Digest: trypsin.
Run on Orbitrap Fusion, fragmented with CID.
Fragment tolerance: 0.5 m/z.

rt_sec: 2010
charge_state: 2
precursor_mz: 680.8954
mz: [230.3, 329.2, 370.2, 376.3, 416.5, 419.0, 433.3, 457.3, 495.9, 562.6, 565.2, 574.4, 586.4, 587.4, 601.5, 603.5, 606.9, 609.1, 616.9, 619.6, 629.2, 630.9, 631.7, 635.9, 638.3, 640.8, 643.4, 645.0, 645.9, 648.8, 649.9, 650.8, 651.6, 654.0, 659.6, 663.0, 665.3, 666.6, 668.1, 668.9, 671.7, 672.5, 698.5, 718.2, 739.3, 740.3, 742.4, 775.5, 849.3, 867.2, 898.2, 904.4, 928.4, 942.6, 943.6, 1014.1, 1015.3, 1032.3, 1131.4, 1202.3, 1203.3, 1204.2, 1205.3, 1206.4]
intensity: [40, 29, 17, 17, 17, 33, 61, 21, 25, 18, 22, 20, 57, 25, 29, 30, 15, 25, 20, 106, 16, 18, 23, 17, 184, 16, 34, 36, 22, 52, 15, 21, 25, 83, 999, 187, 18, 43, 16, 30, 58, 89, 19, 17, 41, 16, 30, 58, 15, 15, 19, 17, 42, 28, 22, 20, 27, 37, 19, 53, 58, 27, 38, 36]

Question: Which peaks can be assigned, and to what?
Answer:
376.3,y1
433.3,y2
619.6,y4
775.5,y6
329.2,b1
457.3,b2
586.4,b3
643.4,b4
742.4,b5
928.4,b7
587.4,b3 isotope

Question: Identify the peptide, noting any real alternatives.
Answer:
1. (tmt)-VQEGVGEGK(tmt) | 99%

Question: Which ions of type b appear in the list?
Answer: b1, b2, b3, b4, b5 and b7.

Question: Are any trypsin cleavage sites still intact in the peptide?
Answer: Zero missed sites.